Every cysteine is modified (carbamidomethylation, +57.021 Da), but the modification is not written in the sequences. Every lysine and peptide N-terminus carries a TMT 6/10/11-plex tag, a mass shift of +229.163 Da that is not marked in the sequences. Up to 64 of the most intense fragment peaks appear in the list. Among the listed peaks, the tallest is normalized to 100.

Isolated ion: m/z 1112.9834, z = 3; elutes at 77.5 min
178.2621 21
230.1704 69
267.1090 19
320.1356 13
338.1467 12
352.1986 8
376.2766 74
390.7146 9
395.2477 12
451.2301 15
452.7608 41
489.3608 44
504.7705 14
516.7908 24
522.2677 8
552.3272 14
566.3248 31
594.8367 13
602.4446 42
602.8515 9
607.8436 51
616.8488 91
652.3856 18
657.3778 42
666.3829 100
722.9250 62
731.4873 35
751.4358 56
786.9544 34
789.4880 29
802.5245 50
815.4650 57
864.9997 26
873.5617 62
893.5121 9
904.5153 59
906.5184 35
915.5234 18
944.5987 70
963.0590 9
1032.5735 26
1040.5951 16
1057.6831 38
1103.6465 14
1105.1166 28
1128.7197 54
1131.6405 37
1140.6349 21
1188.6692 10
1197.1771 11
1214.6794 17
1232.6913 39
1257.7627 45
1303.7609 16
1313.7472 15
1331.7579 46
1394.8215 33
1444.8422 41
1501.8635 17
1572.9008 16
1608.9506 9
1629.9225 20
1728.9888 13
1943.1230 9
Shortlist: {"SKDDQVTVIGAGVTLHEALAAAELLK": "98%"}
Mods: only the fixed ones
Elemental formula: C140[13C]12H257N34[15N]3O45
Mass error: +0.3 ppm
Explained intensity: 94%
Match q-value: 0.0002
From protein: Transketolase (Tkt, G3GUU5)
Position in protein: 498-523
Measured neutral mass: 3335.928 Da
Fragment annotation:
| m/z | ion |
|---|---|
| 230.1704 | whole tag |
| 267.1090 | internal HE |
| 320.1356 | internal HEA-H2O |
| 338.1467 | internal HEA |
| 352.1986 | internal TLH |
| 376.2766 | y1 |
| 395.2477 | b3^2+ |
| 451.2301 | internal LHEA |
| 452.7608 | b4^2+ |
| 489.3608 | y2 |
| 516.7908 | b5^2+ |
| 566.3248 | b6^2+ |
| 602.4446 | y3 |
| 607.8436 | b7-H2O^2+ |
| 616.8488 | b7^2+ |
| 657.3778 | b8-H2O^2+ |
| 666.3829 | b8^2+ |
| 722.9250 | b9^2+ |
| 731.4873 | y4 |
| 751.4358 | b10^2+ |
| 786.9544 | b11^2+ |
| 789.4880 | b3 |
| 802.5245 | y5 |
| 815.4650 | b12^2+ |
| 864.9997 | b13^2+ |
| 873.5617 | y6 |
| 904.5153 | b4 |
| 906.5184 | b14-H2O^2+ |
| 915.5234 | b14^2+ |
| 944.5987 | y7 |
| 963.0590 | b15-H2O^2+ |
| 1032.5735 | b5 |
| 1040.5951 | b16^2+ |
| 1057.6831 | y8 |
| 1103.6465 | y20^2+ |
| 1105.1166 | b17^2+ |
| 1128.7197 | y9 |
| 1131.6405 | b6 |
| 1140.6349 | b18^2+ |
| 1188.6692 | b19-NH3^2+ |
| 1197.1771 | b19^2+ |
| 1214.6794 | b7-H2O |
| 1232.6913 | b7 |
| 1257.7627 | y10 |
| 1303.7609 | a8 |
| 1313.7472 | b8-H2O |
| 1331.7579 | b8 |
| 1394.8215 | y11 |
| 1444.8422 | b9 |
| 1501.8635 | b10 |
| 1572.9008 | b11 |
| 1608.9506 | y13 |
| 1629.9225 | b12 |
| 1728.9888 | b13 |
| 1943.1230 | b15 |

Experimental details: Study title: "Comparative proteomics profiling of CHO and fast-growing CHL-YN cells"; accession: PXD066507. Taxon: Cricetulus griseus. Digestion: trypsin. Precursors were fragmented using HCD; instrument: Orbitrap Fusion Lumos.